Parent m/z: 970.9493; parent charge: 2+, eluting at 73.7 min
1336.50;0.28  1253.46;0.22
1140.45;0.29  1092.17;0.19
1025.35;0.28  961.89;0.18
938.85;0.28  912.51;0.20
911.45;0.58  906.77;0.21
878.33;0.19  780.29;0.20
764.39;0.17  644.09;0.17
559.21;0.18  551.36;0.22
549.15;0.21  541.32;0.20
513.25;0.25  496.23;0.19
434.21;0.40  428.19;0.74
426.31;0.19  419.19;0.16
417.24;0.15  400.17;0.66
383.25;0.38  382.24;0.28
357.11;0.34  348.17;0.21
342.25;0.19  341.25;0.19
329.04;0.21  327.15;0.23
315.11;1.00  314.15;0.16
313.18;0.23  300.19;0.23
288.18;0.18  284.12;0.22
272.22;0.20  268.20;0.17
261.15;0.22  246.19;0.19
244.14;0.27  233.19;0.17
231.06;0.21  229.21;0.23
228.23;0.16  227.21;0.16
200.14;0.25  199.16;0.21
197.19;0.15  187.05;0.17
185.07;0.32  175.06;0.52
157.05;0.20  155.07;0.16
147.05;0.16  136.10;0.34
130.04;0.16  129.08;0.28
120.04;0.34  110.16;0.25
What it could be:
1. AGADIIM(ox)LDNFNTDQMR - secure
Mods: oxidation on M7
Molecular formula: C80H129N23O29S2
Calculated mass: 1939.8768 Da
Precursor error: +3.7 ppm
Bonds covered: 13 of 16
Neutral mass: 1939.884 Da
Order taken from the database: A1-G2, N12-T13, Q15-M16
Identified fragments: 315.11 b_4, 428.19 b_5, 400.17 a_5, 911.45 y_7, 175.06 y_1, 434.21 y_3, 120.04 imm F, 1140.45 y_9, 1025.35 y_8, 129.08 b_2, 200.14 b_3, 513.25 a_6 or y_8^2, 1253.46 y_10, 549.15 y_4, 912.51 y_7 M+1, 157.05 y_1-H2O, 541.32 b_6, 961.89 parent-H2O^2, 288.18 y_2-H2O, 764.39 y_6, 417.24 y_3-NH3

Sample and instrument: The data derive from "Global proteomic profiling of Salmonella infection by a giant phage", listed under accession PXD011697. The material is from Salmonella phage SPN3US. The sample: material: cells; medium: M9CA medium with glucose. The protease here was trypsin. Instrument = Orbitrap Fusion Lumos. Low-resolution MS/MS; allow 0.5 m/z on fragment masses.